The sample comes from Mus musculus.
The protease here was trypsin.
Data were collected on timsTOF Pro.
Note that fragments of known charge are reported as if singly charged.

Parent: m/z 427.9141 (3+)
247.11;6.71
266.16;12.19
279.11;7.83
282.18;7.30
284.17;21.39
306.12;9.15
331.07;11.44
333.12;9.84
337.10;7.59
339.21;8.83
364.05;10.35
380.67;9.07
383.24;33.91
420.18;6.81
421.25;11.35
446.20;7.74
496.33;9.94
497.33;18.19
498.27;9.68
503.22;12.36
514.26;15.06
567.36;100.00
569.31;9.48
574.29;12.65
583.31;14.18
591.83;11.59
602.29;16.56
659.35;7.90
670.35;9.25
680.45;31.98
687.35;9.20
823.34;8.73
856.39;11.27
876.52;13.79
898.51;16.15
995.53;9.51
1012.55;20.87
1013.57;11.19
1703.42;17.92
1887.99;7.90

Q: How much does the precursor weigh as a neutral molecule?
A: With 1.00728 as the proton mass, (m/z − 1.00728) × 3 = 1280.720 Da.

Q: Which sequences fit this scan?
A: VGLNW[Dioxidation]LALVHK
Confidence: 90%

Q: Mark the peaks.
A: 266.16 y2-H2O, 284.17 y2, 333.12 int(NW[Dioxidation]), 383.24 y3, 421.25 int(ALVH), 446.20 int(LNW[Dioxidation]), 496.33 y4, 498.27 y8-NH3 2+, 503.22 int(GLNW[Dioxidation]), 567.36 y5, 574.29 a5, 583.31 y10-NH3 2+, 591.83 y10 2+, 602.29 b5, 680.45 y6, 898.51 y7, 995.53 y8-NH3, 1012.55 y8

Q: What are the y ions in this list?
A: y2, y3, y4, y5, y6, y7, y8 and y10.

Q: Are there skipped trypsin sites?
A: None.